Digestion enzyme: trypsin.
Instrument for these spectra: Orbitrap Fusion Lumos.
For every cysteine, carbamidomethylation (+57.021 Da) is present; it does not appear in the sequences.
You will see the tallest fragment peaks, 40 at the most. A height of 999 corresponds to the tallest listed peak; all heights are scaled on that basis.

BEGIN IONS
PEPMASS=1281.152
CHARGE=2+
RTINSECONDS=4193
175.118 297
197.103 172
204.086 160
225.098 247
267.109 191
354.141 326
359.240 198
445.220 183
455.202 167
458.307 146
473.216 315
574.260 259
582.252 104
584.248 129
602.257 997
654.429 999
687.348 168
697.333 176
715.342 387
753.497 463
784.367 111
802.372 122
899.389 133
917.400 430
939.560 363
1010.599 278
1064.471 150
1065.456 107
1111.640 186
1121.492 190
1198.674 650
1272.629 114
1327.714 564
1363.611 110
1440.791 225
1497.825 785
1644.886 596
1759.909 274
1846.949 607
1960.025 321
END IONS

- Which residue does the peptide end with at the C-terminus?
  Arginine, symbol R.

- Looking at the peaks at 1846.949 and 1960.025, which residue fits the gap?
  They sit 113.076 apart, and that matches leucine or isoleucine (L/I) (residue mass 113.084).

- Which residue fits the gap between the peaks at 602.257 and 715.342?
  A difference of 113.085 is observed; it matches leucine or isoleucine (L/I), residue mass 113.084.

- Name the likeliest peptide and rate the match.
  TFSHELSDFGLESTAGEVPVVAIR - 99%

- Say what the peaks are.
  * 175.12 = y1 +R
* 359.24 = y3 +AI
* 458.31 = y4 +V
* 654.43 = y6 +PV
* 753.50 = y7 +V
* 939.56 = y9 +GE
* 1010.60 = y10 +A
* 1111.64 = y11 +T
* 1198.67 = y12 +S
* 1327.71 = y13 +E
* 1440.79 = y14 +L
* 1497.83 = y15 +G
* 1644.89 = y16 +F
* 1759.91 = y17 +D
* 1846.95 = y18 +S
* 1960.03 = y19 +L
* 473.22 = b4
* 602.26 = b5 +E
* 715.34 = b6 +L
* 802.37 = b7 +S
* 917.40 = b8 +D
* 1064.47 = b9 +F
* 1121.49 = b10 +G
* 1363.61 = b12 +LE
* 455.20 = b4-H2O
* 584.25 = b5-H2O
* 697.33 = b6-H2O
* 784.37 = b7-H2O
* 899.39 = b8-H2O
* 445.22 = a4
* 574.26 = a5
* 687.35 = a6
* 1272.63 = p-NH3++
* 197.10 = int(SH-CO)
* 225.10 = int(SH)
* 267.11 = int(HE)
* 354.14 = int(SHE)

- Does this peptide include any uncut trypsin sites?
  There are none.

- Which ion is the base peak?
  The peak at m/z 654.429 is assigned to y6, which represents the last 6 residues (PVVAIR), charge 1+.

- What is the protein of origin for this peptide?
  Protein disulfide-isomerase (PDIA3, A0A6J2B535), residues 306 to 329; it is shared, with other genes numbering 1.